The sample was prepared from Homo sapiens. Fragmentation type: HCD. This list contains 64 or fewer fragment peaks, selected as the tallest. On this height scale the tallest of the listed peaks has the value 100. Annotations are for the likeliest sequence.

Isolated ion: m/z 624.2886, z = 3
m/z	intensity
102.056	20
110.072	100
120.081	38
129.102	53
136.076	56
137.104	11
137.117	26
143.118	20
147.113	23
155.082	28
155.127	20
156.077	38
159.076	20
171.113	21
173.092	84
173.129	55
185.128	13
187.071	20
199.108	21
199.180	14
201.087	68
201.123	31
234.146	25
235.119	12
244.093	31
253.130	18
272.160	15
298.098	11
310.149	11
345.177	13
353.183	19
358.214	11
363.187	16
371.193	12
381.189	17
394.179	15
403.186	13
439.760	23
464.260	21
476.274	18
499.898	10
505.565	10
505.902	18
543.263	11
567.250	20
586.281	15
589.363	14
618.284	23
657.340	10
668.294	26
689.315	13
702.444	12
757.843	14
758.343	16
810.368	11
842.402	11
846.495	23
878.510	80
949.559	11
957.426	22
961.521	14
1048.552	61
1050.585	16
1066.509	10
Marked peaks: 156.077 y(1)+, 253.130 y(2)+, 310.149 y(3)+, 381.189 y(4)+, 567.250 y(6)+, 668.294 y(7)+, 403.186 y(8)++, 689.315 y(13)++, 757.843 y(14)++, 543.263 y(15)+++, 187.071 b(2)+, 244.093 b(3)+, 1066.509 b(10)+, 235.119 y(2)-H2O+, 394.179 y(8)-H2O++, 159.076 a(2)+, 618.284 precursor-H2O+++, 102.056 imm. E, 110.072 imm. H, 758.343 y(14)++ M+1
Best hit: DAGLHC[Carbamidomethyl]LELGHTGEAGPH 99%
Modified residues: carbamidomethylation on C6; Theoretical neutral mass: 1869.8428 Da; Intensity explained: 29%; Protein match: Phosphoribosylformylglycinamidine synthase (PFAS, O15067); Residues: 970-987; Species: Homo sapiens; Order not shown by the fragments: D1-A2, C6-G10, G13-E14